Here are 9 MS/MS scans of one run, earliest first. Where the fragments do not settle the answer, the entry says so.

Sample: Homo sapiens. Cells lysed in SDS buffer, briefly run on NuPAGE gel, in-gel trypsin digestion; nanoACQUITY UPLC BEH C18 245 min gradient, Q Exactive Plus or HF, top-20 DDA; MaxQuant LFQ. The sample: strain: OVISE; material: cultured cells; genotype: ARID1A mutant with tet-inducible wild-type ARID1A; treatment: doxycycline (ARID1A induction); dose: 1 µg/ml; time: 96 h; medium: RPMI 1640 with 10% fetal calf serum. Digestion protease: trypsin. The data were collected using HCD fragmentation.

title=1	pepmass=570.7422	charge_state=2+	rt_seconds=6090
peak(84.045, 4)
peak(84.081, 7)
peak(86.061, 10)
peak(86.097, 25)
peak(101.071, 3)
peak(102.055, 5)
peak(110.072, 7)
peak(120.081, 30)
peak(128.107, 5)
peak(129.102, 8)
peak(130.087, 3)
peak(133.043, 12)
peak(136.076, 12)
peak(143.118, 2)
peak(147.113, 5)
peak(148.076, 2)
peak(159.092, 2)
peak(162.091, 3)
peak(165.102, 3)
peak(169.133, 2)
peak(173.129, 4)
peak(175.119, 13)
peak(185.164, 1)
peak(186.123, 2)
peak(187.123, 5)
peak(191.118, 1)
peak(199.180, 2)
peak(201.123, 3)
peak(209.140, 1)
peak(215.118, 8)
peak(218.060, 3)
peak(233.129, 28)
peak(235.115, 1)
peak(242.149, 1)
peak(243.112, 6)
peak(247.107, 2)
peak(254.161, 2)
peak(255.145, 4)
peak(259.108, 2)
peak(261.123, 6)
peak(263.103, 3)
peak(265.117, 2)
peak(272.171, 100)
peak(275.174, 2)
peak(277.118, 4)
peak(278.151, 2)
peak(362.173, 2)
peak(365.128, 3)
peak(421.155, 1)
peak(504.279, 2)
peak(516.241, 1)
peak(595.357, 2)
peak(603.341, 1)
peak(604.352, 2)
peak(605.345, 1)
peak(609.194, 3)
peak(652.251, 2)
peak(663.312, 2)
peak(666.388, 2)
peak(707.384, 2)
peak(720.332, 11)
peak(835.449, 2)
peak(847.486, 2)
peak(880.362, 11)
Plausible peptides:
1. [+42.0106]-AFC[+57.0215]GFEDPR (0.99)
Modified residues: acetylation on the N-terminus and carbamidomethylation on C3
Protein: Plectin (PLEC, Q15149)
Protein positions: 4492-4500
Order taken from the database: A1-F2, E6-D7
Peaks accounted for:
- y1 +R, 175.119
- y2 +P, 272.171
- y4 +ED, 516.241
- y5 +F, 663.312
- y6 +G, 720.332
- y7 +C[+57.0215], 880.362
- b2 +[+42.0106]-AF, 261.123
- b3 +C[+57.0215], 421.155
- y2-H2O, 254.161
- y2-NH3, 255.145
- b2-H2O, 243.112
- a1, 86.061
- a2, 233.129
- internal-C[+57.0215]G, 218.060
- internal-FE-H2O, 259.108
- internal-FE, 277.118
- internal-FC[+57.0215]G, 365.128
- imm E-H2O, 84.045
- imm E, 102.055
- imm F, 120.081
- imm C(cam), 133.043

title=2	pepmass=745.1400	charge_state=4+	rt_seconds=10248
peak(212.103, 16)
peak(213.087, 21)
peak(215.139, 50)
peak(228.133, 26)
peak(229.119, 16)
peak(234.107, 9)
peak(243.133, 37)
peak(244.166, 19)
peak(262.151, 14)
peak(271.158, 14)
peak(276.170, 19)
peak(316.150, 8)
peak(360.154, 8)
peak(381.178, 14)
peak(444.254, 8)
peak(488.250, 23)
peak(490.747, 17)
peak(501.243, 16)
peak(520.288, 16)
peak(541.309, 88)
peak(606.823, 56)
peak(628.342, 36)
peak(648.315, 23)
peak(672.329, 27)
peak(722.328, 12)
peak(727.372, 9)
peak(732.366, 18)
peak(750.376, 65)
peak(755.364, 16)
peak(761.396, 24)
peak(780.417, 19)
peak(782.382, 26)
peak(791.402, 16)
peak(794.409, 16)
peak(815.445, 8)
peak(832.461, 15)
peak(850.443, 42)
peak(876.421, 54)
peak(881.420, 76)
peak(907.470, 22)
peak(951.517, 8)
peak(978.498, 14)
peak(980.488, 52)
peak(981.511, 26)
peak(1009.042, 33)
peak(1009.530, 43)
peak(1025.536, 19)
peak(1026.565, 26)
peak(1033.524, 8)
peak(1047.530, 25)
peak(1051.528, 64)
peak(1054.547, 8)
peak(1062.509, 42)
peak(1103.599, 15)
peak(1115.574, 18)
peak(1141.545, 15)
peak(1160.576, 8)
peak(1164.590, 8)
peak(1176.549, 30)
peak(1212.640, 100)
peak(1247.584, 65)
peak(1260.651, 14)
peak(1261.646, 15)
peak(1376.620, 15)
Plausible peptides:
1. [+42.0106]-HNLITEMVALNPDFKPPADYKPPATR (0.99)
Modified residues: acetylation on the N-terminus
Protein: Splicing factor 1 (SF1, Q15637)
Protein positions: 110-135
Order taken from the database: H1-I4, T5-E6, P12-K15, P17-D19, Y20-K21, P23-A24, T25-R26
Peaks accounted for:
- y2 +TR, 276.170
- y4 +PA, 444.254
- y5 +P, 541.309
- y5 2+, 271.158
- y7 +YK, 832.461
- y10 +PAD, 1115.574
- y11 +P, 1212.640
- y11 2+, 606.823
- y15 2+, 850.443
- y16 2+ +N, 907.470
- b4, 520.288
- b6 +TE, 750.376
- b7 +M, 881.420
- b8 +V, 980.488
- b8 2+, 490.747
- b9 +A, 1051.528
- b10 +L, 1164.590
- y5-H2O 2+, 262.151
- y7-NH3, 815.445
- b6-H2O, 732.366
- b9-H2O, 1033.524
- b11-H2O, 1260.651
- internal-NP, 212.103
- internal-PD, 213.087
- internal-IT, 215.139
- internal-NL, 228.133
- internal-PDF, 360.154
- internal-PPAD, 381.178
- internal-PDFK, 488.250
- b11-H2O isotope, 1261.646

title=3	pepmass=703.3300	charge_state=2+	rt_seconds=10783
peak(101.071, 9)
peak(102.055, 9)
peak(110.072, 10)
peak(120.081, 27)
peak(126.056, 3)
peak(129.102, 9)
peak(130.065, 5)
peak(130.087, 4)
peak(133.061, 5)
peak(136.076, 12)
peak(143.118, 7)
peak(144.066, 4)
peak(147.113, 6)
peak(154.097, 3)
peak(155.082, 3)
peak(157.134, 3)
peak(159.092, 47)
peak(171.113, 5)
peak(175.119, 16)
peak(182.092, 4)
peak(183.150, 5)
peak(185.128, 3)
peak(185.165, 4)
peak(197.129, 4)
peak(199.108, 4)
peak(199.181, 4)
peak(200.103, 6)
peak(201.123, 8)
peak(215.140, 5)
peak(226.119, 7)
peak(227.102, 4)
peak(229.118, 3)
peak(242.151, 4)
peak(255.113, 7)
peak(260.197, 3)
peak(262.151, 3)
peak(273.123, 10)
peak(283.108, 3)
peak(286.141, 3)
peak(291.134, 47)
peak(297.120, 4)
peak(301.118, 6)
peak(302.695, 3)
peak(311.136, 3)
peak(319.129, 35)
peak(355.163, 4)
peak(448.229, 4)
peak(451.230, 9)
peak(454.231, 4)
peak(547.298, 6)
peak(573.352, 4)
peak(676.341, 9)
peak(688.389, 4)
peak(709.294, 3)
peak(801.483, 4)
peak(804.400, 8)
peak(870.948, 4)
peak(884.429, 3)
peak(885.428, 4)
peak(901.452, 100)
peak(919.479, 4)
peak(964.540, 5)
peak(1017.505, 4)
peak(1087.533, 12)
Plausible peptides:
1. [+42.0106]-EFWPQEVWSR (0.99)
Modified residues: acetylation on the N-terminus
Protein: Squalene synthase (FDFT1, P37268)
Protein positions: 229-238
Order taken from the database: E1-F2
Peaks accounted for:
- y1 +R, 175.119
- y2 +S, 262.151
- y3 +W, 448.229
- y4 +V, 547.298
- y5 +E, 676.341
- y6 +Q, 804.400
- y7 +P, 901.452
- y7 2+, 451.230
- y8 +W, 1087.533
- b2 +[+42.0106]-EF, 319.129
- y7-NH3, 884.429
- b2-H2O, 301.118
- a1, 144.066
- a2, 291.134
- internal-EV-CO, 201.123
- internal-PQ, 226.119
- internal-EV, 229.118
- internal-PQE, 355.163
- internal-PQEV, 454.231
- imm Q, 101.071
- imm E, 102.055
- imm F, 120.081
- imm W, 159.092

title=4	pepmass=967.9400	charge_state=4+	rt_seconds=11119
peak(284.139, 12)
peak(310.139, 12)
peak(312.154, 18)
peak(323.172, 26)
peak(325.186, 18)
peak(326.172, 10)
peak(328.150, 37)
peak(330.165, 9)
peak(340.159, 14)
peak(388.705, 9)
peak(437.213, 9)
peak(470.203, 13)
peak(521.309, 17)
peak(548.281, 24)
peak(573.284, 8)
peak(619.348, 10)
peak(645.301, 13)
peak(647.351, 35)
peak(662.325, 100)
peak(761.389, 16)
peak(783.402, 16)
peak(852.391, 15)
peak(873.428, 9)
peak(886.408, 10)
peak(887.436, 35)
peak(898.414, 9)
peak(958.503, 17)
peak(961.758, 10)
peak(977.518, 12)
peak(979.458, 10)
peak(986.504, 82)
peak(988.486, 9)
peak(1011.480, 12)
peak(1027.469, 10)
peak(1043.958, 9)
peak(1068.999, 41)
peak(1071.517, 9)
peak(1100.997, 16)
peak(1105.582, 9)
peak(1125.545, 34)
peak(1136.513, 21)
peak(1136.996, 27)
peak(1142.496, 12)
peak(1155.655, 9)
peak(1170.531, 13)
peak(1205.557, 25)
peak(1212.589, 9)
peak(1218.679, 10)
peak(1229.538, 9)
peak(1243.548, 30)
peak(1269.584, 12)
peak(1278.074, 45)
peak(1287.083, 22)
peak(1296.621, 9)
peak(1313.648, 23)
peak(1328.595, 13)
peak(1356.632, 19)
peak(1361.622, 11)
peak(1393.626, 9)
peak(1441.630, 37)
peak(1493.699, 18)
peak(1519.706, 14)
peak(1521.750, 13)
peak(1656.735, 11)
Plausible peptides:
1. NPQPPQPQVPETPWADEGGSVYHLTDEDFDQFVK as its M+1 isotope (0.90)
Modified residues: none
Protein: Protein disulfide-isomerase A5 (PDIA5, Q14554)
Protein positions: 258-291
Order taken from the database: N1-Q3, P5-Q6, P7-Q8, P10-E11, D16-V21, F29-D30, Q31-K34
Peaks accounted for:
- y4, 521.309
- y6 +FD, 783.402
- y7 +D, 898.414
- y8 +E, 1027.469
- y9 +D, 1142.496
- y10 +T, 1243.548
- y11 +L, 1356.632
- y12 +H, 1493.699
- y13 +Y, 1656.735
- y19 2+, 1100.997
- y20 2+ +A, 1136.513
- y21 2+ +W, 1229.538
- y22 2+ +P, 1278.074
- y22 3+, 852.391
- y23 2+ +T, 1328.595
- y25 2+ +PE, 1441.630
- b3 +NPQ, 340.159
- b4 +P, 437.213
- b6 +PQ, 662.325
- b8 +PQ, 887.436
- b9 +V, 986.504
- b11 +PE, 1212.589
- b12 +T, 1313.648
- b6-NH3, 645.301
- b12-NH3, 1296.621
- a9, 958.503
- internal-PW, 284.139
- internal-PET-H2O, 310.139
- internal-LTD-H2O, 312.154
- internal-PQP, 323.172
- internal-PQV, 325.186
- internal-VPE, 326.172
- internal-PET, 328.150
- internal-LTD, 330.165
- internal-PWAD, 470.203
- internal-PQPPQ, 548.281
- internal-PPQPQV, 647.351

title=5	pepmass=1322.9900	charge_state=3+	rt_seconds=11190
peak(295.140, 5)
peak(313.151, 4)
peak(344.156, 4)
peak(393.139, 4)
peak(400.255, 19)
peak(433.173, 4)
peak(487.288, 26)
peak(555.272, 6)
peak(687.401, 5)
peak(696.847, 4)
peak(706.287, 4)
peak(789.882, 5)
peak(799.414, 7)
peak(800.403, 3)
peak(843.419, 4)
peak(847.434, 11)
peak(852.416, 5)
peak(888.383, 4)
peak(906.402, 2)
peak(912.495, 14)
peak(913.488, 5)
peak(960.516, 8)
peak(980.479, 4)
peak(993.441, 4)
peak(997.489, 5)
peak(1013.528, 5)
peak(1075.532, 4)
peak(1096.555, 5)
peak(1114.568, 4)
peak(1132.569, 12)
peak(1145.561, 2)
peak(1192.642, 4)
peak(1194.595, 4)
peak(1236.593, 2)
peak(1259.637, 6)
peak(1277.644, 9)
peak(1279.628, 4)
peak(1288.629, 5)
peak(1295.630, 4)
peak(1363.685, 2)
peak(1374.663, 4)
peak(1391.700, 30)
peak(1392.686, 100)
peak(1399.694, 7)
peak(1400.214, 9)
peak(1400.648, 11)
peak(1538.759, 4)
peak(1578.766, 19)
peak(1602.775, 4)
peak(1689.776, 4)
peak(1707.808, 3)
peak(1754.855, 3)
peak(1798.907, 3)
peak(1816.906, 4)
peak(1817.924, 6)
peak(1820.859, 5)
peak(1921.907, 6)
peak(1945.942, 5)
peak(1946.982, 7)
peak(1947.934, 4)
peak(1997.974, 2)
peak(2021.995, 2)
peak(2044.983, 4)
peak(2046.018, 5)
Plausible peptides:
1. VFSVGTHAITTYNPNTLEVTNQWPYGDIC[+57.0215]SISPVGK as its M+1 isotope (0.90)
Modified residues: carbamidomethylation on C29
Protein: DnaJ homolog subfamily C member 13 (DNAJC13, O75165)
Protein positions: 27-62
Order taken from the database: V1-A8, P14-N15, N21-Q22, S30-I31, P33-K36
Peaks accounted for:
- y4, 400.255
- y5 +S, 487.288
- y7 +SI, 687.401
- y8 +C[+57.0215], 847.434
- y9 +I, 960.516
- y10 +D, 1075.532
- y11 +G, 1132.569
- y12 +Y, 1295.630
- y13 +P, 1392.686
- y13 2+, 696.847
- y14 +W, 1578.766
- y14 2+, 789.882
- y16 +NQ, 1820.859
- y17 +T, 1921.907
- b8, 799.414
- b9 +I, 912.495
- b10 +T, 1013.528
- b11 +T, 1114.568
- b12 +Y, 1277.644
- b13 +N, 1391.700
- b15 +PN, 1602.775
- b16 2+ +T, 852.416
- b17 +L, 1816.906
- b18 +E, 1945.942
- b22 2+, 1194.595
- y15-NH3, 1689.776
- y23-NH3 2+, 1279.628
- b12-H2O, 1259.637
- b13-NH3, 1374.663
- b16-H2O 2+, 843.419
- b17-H2O, 1798.907
- internal-PNT-H2O, 295.140
- internal-PNT, 313.151
- internal-TNQ, 344.156
- internal-PYGD, 433.173
- internal-PNTLE, 555.272
- internal-PYGDIC[+57.0215], 706.287
- b17 isotope, 1817.924

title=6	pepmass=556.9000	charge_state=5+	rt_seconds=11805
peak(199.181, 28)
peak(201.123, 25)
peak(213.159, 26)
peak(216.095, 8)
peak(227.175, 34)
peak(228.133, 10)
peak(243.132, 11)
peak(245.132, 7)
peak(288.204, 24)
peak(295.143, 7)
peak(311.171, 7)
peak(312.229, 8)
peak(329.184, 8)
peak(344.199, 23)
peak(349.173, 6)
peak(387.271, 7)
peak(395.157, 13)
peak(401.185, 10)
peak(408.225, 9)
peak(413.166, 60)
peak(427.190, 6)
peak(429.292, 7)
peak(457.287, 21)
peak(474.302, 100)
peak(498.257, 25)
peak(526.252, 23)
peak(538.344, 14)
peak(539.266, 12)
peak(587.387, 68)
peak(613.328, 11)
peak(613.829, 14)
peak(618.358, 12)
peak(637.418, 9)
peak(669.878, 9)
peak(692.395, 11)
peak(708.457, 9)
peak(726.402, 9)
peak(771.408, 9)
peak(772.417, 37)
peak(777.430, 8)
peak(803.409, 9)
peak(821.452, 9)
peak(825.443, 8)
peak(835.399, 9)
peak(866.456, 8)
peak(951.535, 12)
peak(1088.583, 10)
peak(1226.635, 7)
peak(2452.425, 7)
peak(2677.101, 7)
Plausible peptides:
1. VWDVNTGEVLNTLIHHNEAVLHLR as its M+1 isotope (0.85)
Modified residues: none
Protein: F-box/WD repeat-containing protein 11 (FBXW11, Q9UKB1)
Protein positions: 304-327
Order taken from the database: V1-D3, V4-T12, N17-E18, L21-H22, L23-R24
Peaks accounted for:
- y2 +LR, 288.204
- y4 +LH, 538.344
- y5 +V, 637.418
- y6 +A, 708.457
- y8 +NE, 951.535
- y9 +H, 1088.583
- y10 2+ +H, 613.328
- y11 2+ +I, 669.878
- y12 2+ +L, 726.402
- b3 +VWD, 401.185
- y14-NH3 2+, 825.443
- y10 2+ isotope, 613.829

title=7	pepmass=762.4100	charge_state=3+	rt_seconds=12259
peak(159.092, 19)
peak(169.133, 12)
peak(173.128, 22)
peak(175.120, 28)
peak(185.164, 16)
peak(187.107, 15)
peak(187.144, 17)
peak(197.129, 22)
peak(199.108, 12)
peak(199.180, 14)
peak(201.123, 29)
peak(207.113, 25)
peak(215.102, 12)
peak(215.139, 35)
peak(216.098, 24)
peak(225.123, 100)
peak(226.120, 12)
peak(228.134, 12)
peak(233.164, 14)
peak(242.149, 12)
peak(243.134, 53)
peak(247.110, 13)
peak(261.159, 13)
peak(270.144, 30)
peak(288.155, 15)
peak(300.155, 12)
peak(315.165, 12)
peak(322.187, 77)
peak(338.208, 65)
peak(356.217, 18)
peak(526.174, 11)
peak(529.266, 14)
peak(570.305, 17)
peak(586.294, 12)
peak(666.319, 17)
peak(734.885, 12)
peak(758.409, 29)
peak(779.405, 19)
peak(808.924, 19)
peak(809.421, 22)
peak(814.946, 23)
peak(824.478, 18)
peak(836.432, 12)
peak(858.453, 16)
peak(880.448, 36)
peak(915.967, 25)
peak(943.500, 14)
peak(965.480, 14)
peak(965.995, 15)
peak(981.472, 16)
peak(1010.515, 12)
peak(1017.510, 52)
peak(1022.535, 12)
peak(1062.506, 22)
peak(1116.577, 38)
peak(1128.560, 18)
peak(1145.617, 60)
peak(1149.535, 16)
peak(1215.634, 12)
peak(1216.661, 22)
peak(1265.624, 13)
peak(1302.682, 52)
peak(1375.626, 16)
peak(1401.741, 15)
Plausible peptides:
1. [+42.0106]-LSLVDVSQVSVVHTLQTDFR (0.99)
Modified residues: acetylation on the N-terminus
Protein: SPRY domain-containing protein 4 (SPRYD4, Q8WW59)
Protein positions: 162-181
Order taken from the database: L1-S2, S7-Q8, Q16-D18
Peaks accounted for:
- y1 +R, 175.120
- y2 +F, 322.187
- y5 +QTD, 666.319
- y6 +L, 779.405
- y7 +T, 880.448
- y8 +H, 1017.510
- y9 +V, 1116.577
- y10 +V, 1215.634
- y11 +S, 1302.682
- y12 +V, 1401.741
- y14 2+ +SQ, 808.924
- y15 2+ +V, 858.453
- y16 2+ +D, 915.967
- b2 +[+42.0106]-LS, 243.134
- b3 +L, 356.217
- b5 +VD, 570.305
- b2-H2O, 225.123
- b3-H2O, 338.208
- a2, 215.139
- internal-SL-CO, 173.128
- internal-VS, 187.107
- internal-SL, 201.123
- internal-VD, 215.102
- internal-SQ, 216.098
- internal-QV, 228.134
- internal-LQ, 242.149
- internal-VSQ, 315.165
- y14 2+ isotope, 809.421

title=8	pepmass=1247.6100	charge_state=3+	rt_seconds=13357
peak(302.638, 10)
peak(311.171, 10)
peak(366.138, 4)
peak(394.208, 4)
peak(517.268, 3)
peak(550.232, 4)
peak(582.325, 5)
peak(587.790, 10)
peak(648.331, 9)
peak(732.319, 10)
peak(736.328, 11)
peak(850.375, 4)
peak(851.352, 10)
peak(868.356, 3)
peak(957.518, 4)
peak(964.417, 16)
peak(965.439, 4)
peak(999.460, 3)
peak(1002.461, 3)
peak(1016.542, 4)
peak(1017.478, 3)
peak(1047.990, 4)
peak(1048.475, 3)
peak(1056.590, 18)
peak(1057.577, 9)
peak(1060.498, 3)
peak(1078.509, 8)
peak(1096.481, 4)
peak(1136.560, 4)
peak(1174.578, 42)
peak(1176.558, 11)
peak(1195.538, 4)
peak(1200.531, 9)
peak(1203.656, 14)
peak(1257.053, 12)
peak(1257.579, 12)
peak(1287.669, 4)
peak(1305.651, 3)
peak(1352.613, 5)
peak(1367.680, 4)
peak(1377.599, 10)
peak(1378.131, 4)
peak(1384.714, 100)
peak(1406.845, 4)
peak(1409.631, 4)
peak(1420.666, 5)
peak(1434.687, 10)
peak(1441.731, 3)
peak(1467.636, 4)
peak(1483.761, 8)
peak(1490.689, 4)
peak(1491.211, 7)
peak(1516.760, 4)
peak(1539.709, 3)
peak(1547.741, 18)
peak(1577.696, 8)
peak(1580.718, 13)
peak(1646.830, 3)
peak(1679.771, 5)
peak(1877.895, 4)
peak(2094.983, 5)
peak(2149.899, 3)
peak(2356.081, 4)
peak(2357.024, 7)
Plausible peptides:
1. ISPVIYHFVFTNESNETDYVPLPIIDSVEC[+57.0215]NK as its M+1 isotope (0.45)
2. ISPVIYHFVFTNESN[+0.9840]ETDYVPLPIIDSVEC[+57.0215]NK (0.20)
3. ISPVIYHFVFTN[+0.9840]ESNETDYVPLPIIDSVEC[+57.0215]NK (0.20)
Protein: Zinc finger TRAF-type-containing protein 1 (ZFTRAF1, P0DTL6)
Protein positions: 355-386
Peaks accounted for for the first candidate:
- y4, 550.232
- y6 +SV, 736.328
- y7 +D, 851.352
- y10 +PII, 1174.578
- y10 2+, 587.790
- y11 +L, 1287.669
- y12 +P, 1384.714
- y13 +V, 1483.761
- y14 +Y, 1646.830
- b8, 957.518
- b9 +V, 1056.590
- b10 +F, 1203.656
- b16, 1877.895
- b20, 2356.081
- y9-NH3, 1060.498
- y12-NH3, 1367.680

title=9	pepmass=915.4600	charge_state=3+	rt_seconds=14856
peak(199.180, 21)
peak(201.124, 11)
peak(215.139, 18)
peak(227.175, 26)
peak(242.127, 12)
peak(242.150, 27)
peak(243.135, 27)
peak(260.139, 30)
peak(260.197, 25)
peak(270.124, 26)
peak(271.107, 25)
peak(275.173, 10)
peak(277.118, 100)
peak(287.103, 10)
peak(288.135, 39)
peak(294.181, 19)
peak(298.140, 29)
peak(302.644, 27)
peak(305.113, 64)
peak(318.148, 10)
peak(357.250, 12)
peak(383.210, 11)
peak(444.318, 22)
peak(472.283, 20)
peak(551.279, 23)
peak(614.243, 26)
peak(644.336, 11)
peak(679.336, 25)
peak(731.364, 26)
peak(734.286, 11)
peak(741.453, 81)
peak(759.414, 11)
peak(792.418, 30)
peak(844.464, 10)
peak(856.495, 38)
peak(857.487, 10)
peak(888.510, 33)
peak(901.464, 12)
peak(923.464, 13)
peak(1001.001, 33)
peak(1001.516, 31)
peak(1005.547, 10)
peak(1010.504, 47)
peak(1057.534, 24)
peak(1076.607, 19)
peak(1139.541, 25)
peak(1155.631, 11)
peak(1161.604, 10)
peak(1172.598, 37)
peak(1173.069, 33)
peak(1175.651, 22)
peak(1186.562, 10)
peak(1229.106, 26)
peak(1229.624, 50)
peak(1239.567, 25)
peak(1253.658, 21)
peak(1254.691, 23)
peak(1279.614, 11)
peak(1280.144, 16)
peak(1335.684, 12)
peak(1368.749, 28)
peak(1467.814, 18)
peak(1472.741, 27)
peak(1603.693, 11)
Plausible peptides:
1. WTIDDIAQSLEHC[+57.0215]SSLFPAELALK (0.99)
Modified residues: carbamidomethylation on C13
Protein: Pseudouridylate synthase TRUB1 (TRUB1, Q8WWH5)
Protein positions: 295-318
Order taken from the database: A7-Q8, S9-E11, S14-L16, P18-E20, L21-A22, L23-K24
Peaks accounted for:
- y2 +LK, 260.197
- y4 +LA, 444.318
- y7 +PAE, 741.453
- y8 +F, 888.510
- y11 +SSL, 1175.651
- y12 +C[+57.0215], 1335.684
- y13 +H, 1472.741
- y16 2+ +SLE, 901.464
- y18 2+ +AQ, 1001.001
- y19 2+ +I, 1057.534
- y21 2+ +DD, 1172.598
- y22 2+ +I, 1229.106
- y23 2+ +T, 1279.614
- b2 +WT, 288.135
- b2-H2O, 270.124
- b3-H2O, 383.210
- a2, 260.139
- internal-PAE, 298.140
Probable second peptide in the scan: VSMILQSPAFC[+57.0215]EELESMIQEQFK/3 at m/z 915.44, with y2 294.181, b3 318.148, y4 551.279, y5 679.336, y6 792.418, y7 923.464